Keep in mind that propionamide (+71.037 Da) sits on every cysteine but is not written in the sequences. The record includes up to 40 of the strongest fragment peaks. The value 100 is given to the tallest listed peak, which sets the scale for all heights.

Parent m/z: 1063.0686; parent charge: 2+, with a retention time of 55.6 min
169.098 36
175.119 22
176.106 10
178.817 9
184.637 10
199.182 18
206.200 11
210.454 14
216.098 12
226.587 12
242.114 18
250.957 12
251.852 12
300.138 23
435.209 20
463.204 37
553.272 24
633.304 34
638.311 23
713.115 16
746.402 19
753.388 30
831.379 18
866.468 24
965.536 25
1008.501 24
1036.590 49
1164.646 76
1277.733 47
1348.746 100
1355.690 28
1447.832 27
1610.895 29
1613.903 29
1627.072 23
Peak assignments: y1 at 175.119 | y5 at 553.272 | y7 at 753.388 | y8 at 866.468 | y9 at 965.536 | y10 at 1036.590 | y11 at 1164.646 | y12 at 1277.733 | y13 at 1348.746 | y14 at 1447.832 | y15 at 1610.895 | b2 at 216.098 | b8-NH3 at 831.379 | b13-NH3 at 1355.690 | internal PA at 169.098 | internal PAM at 300.138 | internal PAMY at 463.204 | internal PAMYVA at 633.304
Best match: NTPAMYVAIQAVLSLYASGR (very high, 99%)
Error: +8.9 ppm
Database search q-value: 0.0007

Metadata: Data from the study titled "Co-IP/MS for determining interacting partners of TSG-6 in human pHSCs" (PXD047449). Organism of origin: Homo sapiens. The proteins had been digested by trypsin. These are HCD spectra acquired on Orbitrap Fusion.